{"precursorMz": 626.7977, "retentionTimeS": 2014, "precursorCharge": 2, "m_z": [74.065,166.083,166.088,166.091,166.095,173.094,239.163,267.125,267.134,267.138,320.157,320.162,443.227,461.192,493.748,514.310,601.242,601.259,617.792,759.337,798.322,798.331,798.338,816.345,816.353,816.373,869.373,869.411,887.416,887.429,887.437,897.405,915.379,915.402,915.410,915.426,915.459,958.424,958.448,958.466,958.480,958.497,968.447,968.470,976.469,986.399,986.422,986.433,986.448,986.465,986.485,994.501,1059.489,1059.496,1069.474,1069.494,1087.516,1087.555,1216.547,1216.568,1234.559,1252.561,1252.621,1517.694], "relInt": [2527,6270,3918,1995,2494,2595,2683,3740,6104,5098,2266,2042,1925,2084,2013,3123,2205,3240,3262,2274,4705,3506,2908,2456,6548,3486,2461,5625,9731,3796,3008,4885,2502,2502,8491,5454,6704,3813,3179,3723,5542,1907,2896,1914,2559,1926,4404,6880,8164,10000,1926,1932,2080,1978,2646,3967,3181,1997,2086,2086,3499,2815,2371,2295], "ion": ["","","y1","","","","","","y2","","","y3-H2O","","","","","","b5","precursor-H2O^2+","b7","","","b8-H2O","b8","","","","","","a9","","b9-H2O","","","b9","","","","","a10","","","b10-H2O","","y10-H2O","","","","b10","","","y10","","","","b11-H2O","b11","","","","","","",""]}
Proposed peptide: EEDARSAGVATF
How sure: 99%
Not ruled out: -
PTMs: none
Molecular formula: C52H81N15O21
Theoretical neutral mass: 1251.5731 Da
Error: +6.1 ppm
Matched intensity: 30%
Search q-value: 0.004
Taxon: Homo sapiens
Neutral mass: 1251.581 Da

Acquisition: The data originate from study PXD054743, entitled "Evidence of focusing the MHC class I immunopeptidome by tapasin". The biological material was derived from Homo sapiens. Sample details: strain: LCL 721.220; material: B-lymphoblast cell line; genotype: HLA-B*44:05 with tapasin; extract: MHC class I immunoaffinity purified peptides, acid eluted; fraction: 2. No digest: the peptides were measured without adding a protease. What were the spectra measured on? TripleTOF 5600.